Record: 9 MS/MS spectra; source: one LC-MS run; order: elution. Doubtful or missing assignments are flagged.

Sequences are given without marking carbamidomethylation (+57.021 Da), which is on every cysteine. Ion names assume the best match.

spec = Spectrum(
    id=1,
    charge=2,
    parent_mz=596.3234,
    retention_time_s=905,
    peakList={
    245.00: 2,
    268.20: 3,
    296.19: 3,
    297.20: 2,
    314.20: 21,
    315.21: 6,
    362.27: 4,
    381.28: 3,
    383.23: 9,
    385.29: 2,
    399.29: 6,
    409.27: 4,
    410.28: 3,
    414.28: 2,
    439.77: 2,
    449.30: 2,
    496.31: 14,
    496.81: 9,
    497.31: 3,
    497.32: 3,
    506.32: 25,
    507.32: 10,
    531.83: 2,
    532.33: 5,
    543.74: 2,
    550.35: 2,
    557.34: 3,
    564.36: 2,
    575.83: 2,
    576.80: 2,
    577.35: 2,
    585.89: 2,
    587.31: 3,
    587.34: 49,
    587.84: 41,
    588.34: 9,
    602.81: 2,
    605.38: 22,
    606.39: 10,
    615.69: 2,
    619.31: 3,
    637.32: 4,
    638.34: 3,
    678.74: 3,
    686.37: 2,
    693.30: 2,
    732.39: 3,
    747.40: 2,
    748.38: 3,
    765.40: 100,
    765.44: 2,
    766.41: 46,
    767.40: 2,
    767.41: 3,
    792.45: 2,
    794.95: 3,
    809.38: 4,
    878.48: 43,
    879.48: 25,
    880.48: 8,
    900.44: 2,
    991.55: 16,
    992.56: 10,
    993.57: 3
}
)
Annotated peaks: {"362.27": "y3 +SKK", "449.30": "y4 +S", "506.32": "y5 +G", "605.38": "y6 +V", "765.40": "y7 +C", "383.23": "y7^2", "878.48": "y8 +I", "439.77": "y8^2", "991.55": "y9 +L", "496.31": "y9^2", "531.83": "y10^2 +A", "314.20": "b3 +EAL", "686.37": "b6 +ICV", "747.40": "y7-H2O", "748.38": "y7-NH3", "296.19": "b3-H2O", "409.27": "b4-H2O", "399.29": "a4", "507.32": "y5 13C", "606.39": "y6 13C", "879.48": "y8 13C", "992.56": "y9 13C"}
Assignment: EALICVGSSKK (confidence 0.90)
PTMs: only the fixed ones; Elemental formula: C50H90N14O17S

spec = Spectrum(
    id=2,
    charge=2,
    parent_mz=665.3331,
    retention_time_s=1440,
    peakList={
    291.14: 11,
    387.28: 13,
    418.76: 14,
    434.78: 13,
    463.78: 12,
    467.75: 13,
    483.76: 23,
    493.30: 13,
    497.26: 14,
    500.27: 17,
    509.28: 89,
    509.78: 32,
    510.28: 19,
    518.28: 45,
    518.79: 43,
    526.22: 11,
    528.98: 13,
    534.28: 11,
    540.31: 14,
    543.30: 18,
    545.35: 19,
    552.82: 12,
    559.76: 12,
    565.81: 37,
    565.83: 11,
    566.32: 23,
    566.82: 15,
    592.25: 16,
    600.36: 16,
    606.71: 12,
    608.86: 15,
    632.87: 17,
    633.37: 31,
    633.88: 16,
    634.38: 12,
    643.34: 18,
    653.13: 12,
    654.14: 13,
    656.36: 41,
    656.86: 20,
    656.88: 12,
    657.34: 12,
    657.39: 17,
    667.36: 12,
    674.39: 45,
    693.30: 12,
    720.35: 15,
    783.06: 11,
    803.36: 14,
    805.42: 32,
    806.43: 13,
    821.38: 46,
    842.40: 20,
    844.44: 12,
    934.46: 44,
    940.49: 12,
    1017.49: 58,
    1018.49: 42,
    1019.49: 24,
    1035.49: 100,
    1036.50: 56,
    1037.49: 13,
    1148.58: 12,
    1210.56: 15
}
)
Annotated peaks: {"545.35": "b5", "674.39": "b6 +E", "805.42": "b7 +M", "934.46": "b8 +E", "1035.49": "b9 +T", "518.28": "b9^2", "1148.58": "b10 +I", "1017.49": "b9-H2O", "806.43": "b7 13C", "1018.49": "b9-H2O 13C", "1036.50": "b9 13C"}
Assignment: TLKTTEMETIY (confidence 0.95)
PTMs: none; Elemental formula: C58H96N12O21S

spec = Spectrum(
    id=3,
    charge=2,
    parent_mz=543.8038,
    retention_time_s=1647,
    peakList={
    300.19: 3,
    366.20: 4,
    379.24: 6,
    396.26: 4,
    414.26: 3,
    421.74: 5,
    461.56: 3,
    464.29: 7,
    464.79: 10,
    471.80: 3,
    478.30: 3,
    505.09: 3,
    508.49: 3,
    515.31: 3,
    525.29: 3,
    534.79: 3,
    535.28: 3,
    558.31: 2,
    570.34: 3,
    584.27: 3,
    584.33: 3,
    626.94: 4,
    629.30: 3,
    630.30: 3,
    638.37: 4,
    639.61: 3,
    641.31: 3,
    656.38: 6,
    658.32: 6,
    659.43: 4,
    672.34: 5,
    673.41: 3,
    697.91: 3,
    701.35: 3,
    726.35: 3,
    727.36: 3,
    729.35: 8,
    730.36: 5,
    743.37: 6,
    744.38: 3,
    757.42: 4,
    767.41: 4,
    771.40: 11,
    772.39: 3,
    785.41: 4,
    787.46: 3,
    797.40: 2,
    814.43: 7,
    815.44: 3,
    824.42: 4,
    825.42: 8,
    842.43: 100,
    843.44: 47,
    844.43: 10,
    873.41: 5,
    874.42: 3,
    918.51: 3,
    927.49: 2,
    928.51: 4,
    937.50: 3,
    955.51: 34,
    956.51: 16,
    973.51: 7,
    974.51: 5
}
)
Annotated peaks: none made
Assignment: none found

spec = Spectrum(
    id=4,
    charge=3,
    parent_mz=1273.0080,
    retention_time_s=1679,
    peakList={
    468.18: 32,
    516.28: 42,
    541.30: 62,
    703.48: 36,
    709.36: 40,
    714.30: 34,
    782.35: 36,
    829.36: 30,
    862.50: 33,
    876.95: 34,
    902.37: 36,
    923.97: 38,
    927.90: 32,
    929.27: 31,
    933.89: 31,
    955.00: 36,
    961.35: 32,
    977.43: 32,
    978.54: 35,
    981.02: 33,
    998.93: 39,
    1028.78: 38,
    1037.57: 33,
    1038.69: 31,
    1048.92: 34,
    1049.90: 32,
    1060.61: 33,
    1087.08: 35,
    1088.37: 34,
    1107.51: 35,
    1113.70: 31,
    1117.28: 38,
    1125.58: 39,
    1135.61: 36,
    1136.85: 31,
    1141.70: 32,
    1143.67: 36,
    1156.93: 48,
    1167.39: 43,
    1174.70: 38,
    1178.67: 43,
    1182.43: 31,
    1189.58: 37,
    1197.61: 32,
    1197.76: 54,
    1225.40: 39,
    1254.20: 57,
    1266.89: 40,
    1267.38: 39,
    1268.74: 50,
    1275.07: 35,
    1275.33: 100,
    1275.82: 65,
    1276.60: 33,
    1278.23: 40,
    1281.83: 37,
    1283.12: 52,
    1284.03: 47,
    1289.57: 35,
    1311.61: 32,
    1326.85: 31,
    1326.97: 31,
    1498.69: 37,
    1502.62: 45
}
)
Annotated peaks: {"1167.39": "b11", "714.30": "b13^2 +LF"}
Assignment: VQICGPADGIRLFNAIKGRNVRPKMTIYVCQEL (confidence 0.60)

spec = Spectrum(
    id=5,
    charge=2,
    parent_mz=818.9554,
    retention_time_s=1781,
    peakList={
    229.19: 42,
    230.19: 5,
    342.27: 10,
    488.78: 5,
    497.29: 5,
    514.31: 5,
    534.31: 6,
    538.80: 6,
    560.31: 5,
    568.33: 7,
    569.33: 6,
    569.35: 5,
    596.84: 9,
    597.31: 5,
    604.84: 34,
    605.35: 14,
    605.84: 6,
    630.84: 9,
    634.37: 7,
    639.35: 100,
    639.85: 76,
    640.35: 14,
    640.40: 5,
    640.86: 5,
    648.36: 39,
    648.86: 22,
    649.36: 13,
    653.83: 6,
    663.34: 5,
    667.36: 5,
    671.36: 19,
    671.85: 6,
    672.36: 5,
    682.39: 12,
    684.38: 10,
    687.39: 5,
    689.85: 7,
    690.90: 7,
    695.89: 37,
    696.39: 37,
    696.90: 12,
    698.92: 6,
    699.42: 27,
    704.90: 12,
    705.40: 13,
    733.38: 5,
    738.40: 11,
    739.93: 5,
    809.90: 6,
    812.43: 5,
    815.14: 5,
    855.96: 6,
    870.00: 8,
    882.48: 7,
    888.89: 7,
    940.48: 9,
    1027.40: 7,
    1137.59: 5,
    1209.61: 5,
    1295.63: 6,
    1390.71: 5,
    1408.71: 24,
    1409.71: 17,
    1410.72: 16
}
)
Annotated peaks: {"229.19": "y2 +PI", "342.27": "y3 +L", "639.35": "y6 +PSL", "696.39": "y7 +G", "1295.63": "b12", "648.36": "b12^2", "1408.71": "b13 +L", "704.90": "b13^2", "682.39": "b6-H2O", "1390.71": "b13-H2O", "1409.71": "b13 13C"}
Assignment: RPM[Oxidation]TPTQIGPSLLPI (confidence 0.80)

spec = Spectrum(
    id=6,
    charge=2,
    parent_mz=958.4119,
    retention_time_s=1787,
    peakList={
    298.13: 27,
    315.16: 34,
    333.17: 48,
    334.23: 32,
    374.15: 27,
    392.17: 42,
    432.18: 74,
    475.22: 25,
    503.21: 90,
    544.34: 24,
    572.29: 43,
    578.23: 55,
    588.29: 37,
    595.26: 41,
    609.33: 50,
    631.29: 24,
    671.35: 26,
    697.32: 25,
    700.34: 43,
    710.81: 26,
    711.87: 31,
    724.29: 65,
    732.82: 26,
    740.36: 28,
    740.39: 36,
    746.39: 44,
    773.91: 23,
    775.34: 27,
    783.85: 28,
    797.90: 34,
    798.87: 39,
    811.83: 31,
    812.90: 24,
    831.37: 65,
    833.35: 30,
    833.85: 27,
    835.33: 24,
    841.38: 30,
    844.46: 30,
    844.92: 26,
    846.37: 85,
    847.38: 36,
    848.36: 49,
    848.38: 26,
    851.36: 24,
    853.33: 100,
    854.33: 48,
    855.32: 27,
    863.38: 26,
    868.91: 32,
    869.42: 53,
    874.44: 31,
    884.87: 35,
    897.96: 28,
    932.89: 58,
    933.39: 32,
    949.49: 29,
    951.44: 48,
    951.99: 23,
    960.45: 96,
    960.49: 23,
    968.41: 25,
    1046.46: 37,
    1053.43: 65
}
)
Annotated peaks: {"334.23": "y3 +TTL", "609.33": "y6 +SST", "740.39": "y7 +M", "841.38": "y8 +T", "572.29": "b5", "700.34": "b6 +Q", "831.37": "b7 +M", "960.45": "b8 +E", "315.16": "a3", "544.34": "a5", "949.49": "p-H2O^2"}
Assignment: DVQTQQMEDTMSSTTTL (confidence 0.80)

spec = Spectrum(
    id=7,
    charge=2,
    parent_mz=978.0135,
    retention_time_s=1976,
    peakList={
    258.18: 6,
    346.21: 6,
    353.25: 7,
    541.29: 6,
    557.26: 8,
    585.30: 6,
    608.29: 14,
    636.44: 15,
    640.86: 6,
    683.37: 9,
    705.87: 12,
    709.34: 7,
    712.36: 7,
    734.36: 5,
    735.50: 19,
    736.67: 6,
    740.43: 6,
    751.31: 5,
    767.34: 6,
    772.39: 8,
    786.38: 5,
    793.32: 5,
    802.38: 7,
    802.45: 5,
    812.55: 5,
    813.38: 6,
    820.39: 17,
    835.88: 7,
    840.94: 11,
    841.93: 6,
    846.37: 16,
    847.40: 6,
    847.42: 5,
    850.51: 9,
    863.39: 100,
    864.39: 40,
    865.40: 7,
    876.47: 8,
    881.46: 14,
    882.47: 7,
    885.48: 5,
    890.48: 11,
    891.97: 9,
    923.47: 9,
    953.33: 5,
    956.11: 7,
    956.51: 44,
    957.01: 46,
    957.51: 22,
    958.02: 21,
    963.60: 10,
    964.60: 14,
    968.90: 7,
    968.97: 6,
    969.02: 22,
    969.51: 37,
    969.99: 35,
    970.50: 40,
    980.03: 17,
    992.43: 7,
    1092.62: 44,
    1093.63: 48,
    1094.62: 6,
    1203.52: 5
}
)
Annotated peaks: none made
Assignment: unidentified

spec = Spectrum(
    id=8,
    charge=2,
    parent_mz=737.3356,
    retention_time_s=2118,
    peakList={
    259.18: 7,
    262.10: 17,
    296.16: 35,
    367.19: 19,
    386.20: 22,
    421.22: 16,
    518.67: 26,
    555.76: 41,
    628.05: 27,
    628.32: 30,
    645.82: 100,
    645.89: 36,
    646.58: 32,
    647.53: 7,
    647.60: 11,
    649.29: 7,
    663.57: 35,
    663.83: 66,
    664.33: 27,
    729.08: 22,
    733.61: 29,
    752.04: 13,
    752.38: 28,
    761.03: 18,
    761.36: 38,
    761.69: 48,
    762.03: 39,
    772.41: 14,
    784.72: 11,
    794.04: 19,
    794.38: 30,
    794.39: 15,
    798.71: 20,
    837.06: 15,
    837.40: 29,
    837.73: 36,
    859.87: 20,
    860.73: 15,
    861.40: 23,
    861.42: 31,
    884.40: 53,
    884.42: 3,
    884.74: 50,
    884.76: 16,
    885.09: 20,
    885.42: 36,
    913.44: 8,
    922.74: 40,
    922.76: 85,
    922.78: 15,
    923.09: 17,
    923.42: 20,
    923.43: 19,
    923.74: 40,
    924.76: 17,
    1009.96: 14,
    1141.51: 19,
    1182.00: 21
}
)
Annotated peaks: none made
Assignment: no confident match

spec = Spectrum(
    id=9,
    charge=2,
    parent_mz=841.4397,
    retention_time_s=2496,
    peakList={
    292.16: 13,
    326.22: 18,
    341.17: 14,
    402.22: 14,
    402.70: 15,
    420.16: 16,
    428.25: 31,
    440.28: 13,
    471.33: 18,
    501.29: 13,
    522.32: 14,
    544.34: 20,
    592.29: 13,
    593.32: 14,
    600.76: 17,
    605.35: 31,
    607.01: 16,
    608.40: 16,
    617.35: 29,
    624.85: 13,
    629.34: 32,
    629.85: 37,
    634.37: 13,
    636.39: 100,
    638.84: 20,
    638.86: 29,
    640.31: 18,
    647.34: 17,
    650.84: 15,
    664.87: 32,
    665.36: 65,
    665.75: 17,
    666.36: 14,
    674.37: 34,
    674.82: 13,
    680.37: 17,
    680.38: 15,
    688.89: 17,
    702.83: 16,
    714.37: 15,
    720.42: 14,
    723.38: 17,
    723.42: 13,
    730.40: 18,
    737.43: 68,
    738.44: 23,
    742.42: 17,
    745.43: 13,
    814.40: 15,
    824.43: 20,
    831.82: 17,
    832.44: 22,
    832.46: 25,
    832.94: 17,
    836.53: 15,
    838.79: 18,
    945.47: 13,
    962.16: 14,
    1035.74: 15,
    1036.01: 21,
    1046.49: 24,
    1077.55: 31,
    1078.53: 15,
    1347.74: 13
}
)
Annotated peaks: {"605.35": "y6", "945.47": "y9 +PQD", "1046.49": "y10 +T", "636.39": "b6", "737.43": "b7 +T", "1077.55": "b10 +PQD", "608.40": "a6", "720.42": "b7-NH3 or y7", "832.46": "p-H2O^2", "738.44": "b7 13C", "1078.53": "b10 13C"}
Assignment: SPQPLLTPQDPTALGF (confidence 0.65)

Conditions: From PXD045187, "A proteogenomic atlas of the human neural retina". The biological material was derived from Homo sapiens. Proteogenomic atlas of the healthy human neural retina, combining long-read RNA sequencing, whole-genome sequencing and shotgun proteomics to find novel transcript and protein isoforms. Neural retina from three donors without visual impairment was digested with several proteases to maximise coverage and searched against a custom database of predicted novel open reading frames. The sample: material: neural retina; clinical group: healthy (no visual impairment). Digestion was done with chymotrypsin. Run on timsTOF Pro 2. MS2 resolution: low (0.5 m/z tolerance).